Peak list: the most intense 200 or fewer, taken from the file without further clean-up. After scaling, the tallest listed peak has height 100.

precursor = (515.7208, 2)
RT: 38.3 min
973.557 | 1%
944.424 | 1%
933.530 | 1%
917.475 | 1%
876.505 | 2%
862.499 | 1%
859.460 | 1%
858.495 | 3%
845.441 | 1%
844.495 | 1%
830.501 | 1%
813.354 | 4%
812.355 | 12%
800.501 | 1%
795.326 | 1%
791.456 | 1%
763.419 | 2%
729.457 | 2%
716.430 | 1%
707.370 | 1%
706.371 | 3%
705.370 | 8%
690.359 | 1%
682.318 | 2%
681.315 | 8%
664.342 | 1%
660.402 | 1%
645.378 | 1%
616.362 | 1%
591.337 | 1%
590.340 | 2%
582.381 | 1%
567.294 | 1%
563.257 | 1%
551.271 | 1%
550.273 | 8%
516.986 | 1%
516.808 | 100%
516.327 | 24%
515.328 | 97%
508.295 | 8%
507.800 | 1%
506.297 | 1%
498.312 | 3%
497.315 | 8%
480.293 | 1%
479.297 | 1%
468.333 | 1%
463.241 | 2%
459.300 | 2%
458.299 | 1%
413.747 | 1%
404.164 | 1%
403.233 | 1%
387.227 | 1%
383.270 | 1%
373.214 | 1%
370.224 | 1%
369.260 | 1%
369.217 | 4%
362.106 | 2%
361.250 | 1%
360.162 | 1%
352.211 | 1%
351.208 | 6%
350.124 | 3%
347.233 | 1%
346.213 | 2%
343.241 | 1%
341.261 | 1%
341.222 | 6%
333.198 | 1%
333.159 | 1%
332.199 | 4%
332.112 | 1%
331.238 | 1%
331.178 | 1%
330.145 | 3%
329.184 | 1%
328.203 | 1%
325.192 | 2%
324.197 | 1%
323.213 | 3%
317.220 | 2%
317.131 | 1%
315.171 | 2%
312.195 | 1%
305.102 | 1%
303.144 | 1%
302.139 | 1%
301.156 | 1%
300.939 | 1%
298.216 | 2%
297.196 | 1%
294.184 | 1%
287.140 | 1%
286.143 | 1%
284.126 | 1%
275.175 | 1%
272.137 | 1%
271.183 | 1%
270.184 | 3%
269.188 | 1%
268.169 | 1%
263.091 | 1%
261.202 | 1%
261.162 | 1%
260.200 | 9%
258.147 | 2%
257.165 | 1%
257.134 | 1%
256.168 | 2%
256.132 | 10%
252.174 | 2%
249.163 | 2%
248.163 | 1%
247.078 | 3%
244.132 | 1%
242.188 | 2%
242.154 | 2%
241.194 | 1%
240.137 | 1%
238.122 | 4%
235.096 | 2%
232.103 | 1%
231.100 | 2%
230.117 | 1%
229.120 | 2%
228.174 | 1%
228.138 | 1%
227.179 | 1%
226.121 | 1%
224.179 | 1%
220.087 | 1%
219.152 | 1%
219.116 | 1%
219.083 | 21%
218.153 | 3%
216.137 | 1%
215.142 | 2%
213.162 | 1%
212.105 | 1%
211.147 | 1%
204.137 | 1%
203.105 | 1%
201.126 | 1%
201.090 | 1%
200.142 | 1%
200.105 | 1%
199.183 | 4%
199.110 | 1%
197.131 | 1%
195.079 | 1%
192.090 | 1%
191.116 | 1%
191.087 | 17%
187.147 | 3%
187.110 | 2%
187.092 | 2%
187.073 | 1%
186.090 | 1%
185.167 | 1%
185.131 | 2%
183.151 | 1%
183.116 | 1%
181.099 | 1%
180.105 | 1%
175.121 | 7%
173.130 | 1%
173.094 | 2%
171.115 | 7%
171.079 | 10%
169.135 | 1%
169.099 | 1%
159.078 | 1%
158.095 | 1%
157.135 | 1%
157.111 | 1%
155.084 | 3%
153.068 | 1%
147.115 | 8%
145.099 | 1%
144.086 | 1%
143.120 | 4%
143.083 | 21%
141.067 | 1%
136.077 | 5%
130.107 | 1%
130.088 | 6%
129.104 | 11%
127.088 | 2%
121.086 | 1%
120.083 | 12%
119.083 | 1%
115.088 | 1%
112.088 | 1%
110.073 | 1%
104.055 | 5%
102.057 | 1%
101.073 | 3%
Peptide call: SMMMSMGQK
Confidence: very strong, 99%
Alternatives: none in contention
Monoisotopic mass: 1029.4116 Da
Error: +15.0 ppm
Bond coverage: 7 of 8
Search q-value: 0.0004
Measured neutral mass: 1029.427 Da
Residues whose order the peaks leave open: S1-M2
Explained peaks: y1 147.115; y2 275.175; y3 332.199; y4 463.241; y5 550.273; y6 681.315; y7 812.355; b2 219.083; b3 350.124; y1-H2O 129.104; y1-NH3 130.088; y2-H2O 257.165; y2-NH3 258.147; y3-NH3 315.171; y7-NH3 795.326; b3-H2O 332.112; a2 191.087; MGQ internal 317.131; SMGQ internal 404.164; imm Q 101.073; imm M 104.055; y1-H2O isotope 130.107; a2 isotope 192.090; b2 isotope 220.087; y5 isotope 551.271; y6 isotope 682.318; y7 isotope 813.354

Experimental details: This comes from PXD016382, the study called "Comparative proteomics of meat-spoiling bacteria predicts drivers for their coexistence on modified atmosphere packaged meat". The sample: material: bacterial cells; medium: meat simulation medium; time: exponential growth phase. Protein digestion was performed with trypsin. MS instrument: Q Exactive HF-X | fragmentation: HCD.